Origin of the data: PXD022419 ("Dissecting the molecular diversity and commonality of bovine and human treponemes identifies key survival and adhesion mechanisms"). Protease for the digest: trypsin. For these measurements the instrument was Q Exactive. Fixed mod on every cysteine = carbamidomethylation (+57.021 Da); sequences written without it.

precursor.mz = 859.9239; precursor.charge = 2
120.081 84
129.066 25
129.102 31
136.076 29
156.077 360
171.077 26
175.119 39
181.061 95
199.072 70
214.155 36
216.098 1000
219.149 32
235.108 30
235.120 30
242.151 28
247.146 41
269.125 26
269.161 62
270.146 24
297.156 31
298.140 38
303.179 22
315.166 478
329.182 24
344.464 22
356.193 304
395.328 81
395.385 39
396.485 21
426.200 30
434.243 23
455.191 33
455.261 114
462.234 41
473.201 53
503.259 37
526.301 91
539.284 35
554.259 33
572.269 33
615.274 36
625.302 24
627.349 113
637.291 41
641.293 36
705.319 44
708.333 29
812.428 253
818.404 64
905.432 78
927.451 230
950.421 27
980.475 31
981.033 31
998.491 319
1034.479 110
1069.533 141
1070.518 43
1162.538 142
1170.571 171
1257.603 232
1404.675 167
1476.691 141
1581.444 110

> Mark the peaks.
immonium F (120.08) | y1 (156.08) | b2-NH3 (199.07) | b2 (216.10) | internal VF-CO (219.15) | internal FS (235.11) | internal VF (247.15) | y2 (269.16) | b3-H2O (297.16) | b3-NH3 (298.14) | b3 (315.17) | y3 (356.19) | a4 (434.24) | y4 (455.26) | b4 (462.23) | y5 (526.30) | y6 (627.35) | y8 (812.43) | y9 (927.45) | y10-H2O (980.48) | y10 (998.49) | y11 (1069.53) | y12 (1170.57) | y13 (1257.60) | y14 (1404.68)

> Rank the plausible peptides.
SQVFSTAADGQTAVSIH, 0.99